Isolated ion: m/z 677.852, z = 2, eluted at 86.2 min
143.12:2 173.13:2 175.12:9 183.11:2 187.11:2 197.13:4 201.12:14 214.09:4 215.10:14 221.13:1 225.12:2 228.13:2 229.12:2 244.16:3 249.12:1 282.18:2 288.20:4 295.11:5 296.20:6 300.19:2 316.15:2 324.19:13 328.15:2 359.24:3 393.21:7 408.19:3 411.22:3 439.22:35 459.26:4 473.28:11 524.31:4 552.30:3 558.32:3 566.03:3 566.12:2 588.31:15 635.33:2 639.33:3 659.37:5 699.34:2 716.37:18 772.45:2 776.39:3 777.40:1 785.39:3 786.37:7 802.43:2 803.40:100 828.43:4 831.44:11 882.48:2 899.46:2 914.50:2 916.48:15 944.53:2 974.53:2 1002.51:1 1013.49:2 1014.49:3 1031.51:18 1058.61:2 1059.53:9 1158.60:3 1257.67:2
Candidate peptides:
- (-17.03)-QLVDISQDNALR: almost certain, 99%
Monoisotopic mass: 1353.6888 Da; Bond coverage: 10 of 11
Explained peaks:
m/z 175.12: y1
m/z 288.20: y2
m/z 359.24: y3
m/z 473.28: y4
m/z 588.31: y5
m/z 716.37: y6
m/z 803.40: y7
m/z 916.48: y8
m/z 1031.51: y9
m/z 225.12: b2
m/z 324.19: b3
m/z 439.22: b4
m/z 552.30: b5
m/z 639.33: b6
m/z 699.34: y6-NH3
m/z 785.39: y7-H2O
m/z 786.37: y7-NH3
m/z 899.46: y8-NH3
m/z 1013.49: y9-H2O
m/z 197.13: a2
m/z 296.20: a3
m/z 411.22: a4
m/z 524.31: a5
m/z 173.13: internal IS-CO
m/z 183.11: internal IS-H2O
m/z 187.11: internal VD-CO
m/z 201.12: internal IS
m/z 215.10: internal VD
m/z 229.12: internal DI
m/z 316.15: internal DIS

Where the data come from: Origin (species): Homo sapiens. Sample details: strain: NB4; material: cells; medium: RPMI-1640; method: label-free nanoLC-MS/MS, Q Exactive, Top10 HCD. Peptide fragmentation: HCD.